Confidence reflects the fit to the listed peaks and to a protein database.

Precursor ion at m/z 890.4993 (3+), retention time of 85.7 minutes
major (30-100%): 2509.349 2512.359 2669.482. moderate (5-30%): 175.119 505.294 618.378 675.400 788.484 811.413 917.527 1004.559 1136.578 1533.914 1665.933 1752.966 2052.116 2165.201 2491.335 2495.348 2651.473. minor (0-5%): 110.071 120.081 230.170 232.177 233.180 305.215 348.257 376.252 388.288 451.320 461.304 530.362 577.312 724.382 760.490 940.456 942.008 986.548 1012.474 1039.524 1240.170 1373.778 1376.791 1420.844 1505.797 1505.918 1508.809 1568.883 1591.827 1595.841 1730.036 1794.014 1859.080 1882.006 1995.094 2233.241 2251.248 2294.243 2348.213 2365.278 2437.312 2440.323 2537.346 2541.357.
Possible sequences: {"[TMTpro]-AELGLESPK[TMTpro]PVESFASMLR": "99%"}
Modifications: a TMTpro tag on the N-terminus and a TMTpro tag on K9
Theoretical neutral mass: 2668.4755 Da
Backbone bonds with an ion: 16 of 18
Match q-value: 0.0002
From protein: RCG41402, isoform CRA_c (Mrps28, A6IH67)
Protein's organism: Rattus norvegicus
Neutral mass: 2668.476 Da
Order not fixed by the main ion series: A15-S16, M17-L18
Interpreted peaks:
120.081,imm(F)
175.119,y_1
305.215,tag ion
348.257,a_1
376.252,b_1
505.294,b_2
530.362,internal PK[TMTpro]
577.312,y_5
618.378,b_3
675.400,b_4
724.382,y_6
760.490,a_5
788.484,b_5
811.413,y_7
917.527,b_6
940.456,y_8
986.548,b_7-H2O
1004.559,b_7
1039.524,y_9
1136.578,y_10
1505.918,a_9
1533.914,b_9
1568.883,y_11
1665.933,y_12
1730.036,b_11
1752.966,y_13
1859.080,b_12
1882.006,y_14
1995.094,y_15
2052.116,y_16
2165.201,y_17
2233.241,b_16-H2O
2251.248,b_16
2294.243,y_18
2365.278,b_17-NH3
2669.482,precursor

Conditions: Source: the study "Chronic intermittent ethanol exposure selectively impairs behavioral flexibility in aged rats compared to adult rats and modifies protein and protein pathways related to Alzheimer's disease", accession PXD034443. Sample: Rattus norvegicus. Sample conditions: material: hippocampus; time: aged (70 weeks old at start); tmt mix: ethanol gavage and water gavage rats; fraction: 9. Proteolysis: trypsin. Data acquired on Q Exactive HF.